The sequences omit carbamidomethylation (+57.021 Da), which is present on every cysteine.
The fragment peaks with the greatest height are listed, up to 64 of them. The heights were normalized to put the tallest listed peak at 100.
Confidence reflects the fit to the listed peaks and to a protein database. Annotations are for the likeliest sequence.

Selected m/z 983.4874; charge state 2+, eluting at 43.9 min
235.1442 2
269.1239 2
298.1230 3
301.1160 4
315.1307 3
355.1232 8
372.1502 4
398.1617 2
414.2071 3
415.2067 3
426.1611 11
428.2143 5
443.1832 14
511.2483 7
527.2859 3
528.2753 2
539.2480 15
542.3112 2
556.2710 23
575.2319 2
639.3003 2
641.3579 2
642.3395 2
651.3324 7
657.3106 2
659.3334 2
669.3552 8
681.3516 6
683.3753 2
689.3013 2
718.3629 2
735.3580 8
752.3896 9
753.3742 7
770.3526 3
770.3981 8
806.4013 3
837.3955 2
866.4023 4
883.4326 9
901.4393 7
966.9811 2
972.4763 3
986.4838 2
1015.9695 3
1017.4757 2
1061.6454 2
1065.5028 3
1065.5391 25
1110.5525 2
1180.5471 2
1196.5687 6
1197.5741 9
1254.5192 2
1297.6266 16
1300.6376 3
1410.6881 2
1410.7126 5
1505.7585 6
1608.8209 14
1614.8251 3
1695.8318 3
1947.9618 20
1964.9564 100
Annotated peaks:
| m/z | ion |
|---|---|
| 511.2483 | y4+ |
| 681.3516 | y6+ |
| 1065.5391 | y9+ |
| 1196.5687 | y10+ |
| 1297.6266 | y11+ |
| 1410.7126 | y12+ |
| 301.1160 | b3+ |
| 372.1502 | b4+ |
| 443.1832 | b5+ |
| 556.2710 | b6+ |
| 669.3552 | b7+ |
| 770.3981 | b8+ |
| 901.4393 | b9+ |
| 1505.7585 | y13-H2O+ |
| 355.1232 | b4-NH3+ |
| 426.1611 | b5-NH3+ |
| 539.2480 | b6-NH3+ |
| 752.3896 | b8-H2O+ |
| 753.3742 | b8-NH3+ |
| 883.4326 | b9-H2O+ |
| 528.2753 | a6+ |
| 641.3579 | a7+ |
| 315.1307 | internal GDAA |
Peptide: QGDAAILTMPTWGLYNSK
ID confidence: near certain
Next best: -
Formula: C88H136N22O27S; Theoretical neutral mass: 1964.9666 Da; Precursor error: -3.2 ppm; Intensity explained: 46%; Cleavages seen: 9 of 17; Protein's organism: Caulobacter vibrioides; Neutral mass: 1964.960 Da

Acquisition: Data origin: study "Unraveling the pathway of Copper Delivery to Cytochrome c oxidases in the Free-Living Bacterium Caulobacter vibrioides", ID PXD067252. The sample material stems from Caulobacter vibrioides NA1000. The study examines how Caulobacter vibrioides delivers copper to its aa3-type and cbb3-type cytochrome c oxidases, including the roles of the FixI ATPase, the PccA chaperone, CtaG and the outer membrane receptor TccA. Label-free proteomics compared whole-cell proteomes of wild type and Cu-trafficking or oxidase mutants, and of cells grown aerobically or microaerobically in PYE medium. Experimental condition: strain: NA1000; material: whole cells. Digestion: trypsin. Acquisition instrument: timsTOF Pro.